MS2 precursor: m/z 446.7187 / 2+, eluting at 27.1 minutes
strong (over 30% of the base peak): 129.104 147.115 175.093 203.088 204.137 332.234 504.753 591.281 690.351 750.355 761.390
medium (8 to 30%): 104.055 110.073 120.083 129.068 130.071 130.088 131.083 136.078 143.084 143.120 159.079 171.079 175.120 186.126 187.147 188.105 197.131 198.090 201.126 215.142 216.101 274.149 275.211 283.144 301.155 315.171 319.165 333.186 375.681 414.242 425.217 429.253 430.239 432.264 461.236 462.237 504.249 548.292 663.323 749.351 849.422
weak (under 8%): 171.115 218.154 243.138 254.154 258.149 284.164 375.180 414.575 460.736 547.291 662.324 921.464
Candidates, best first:
1. MAVEETGR | 99%
PTMs: none
Calculated mass: 891.4120 Da
Backbone bonds with an ion: 5 of 7
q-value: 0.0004
Neutral mass: 891.423 Da
Order not shown by the fragments: E5-G7
Annotated peaks: immonium M 104.055, a2 175.093, y1 175.120, b2 203.088, y4 462.237, y5 591.281, y6 690.351, y7 761.390

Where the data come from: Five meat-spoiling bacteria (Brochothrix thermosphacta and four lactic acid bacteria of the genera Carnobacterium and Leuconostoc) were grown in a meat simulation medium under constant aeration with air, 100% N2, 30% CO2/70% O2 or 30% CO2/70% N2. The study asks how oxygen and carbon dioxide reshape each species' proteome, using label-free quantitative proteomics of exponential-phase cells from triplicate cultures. Sample details: material: bacterial cells; medium: meat simulation medium; time: exponential growth phase. Cleaved with trypsin. The mass spectrometer used was Q Exactive HF-X, with HCD as the fragmentation method.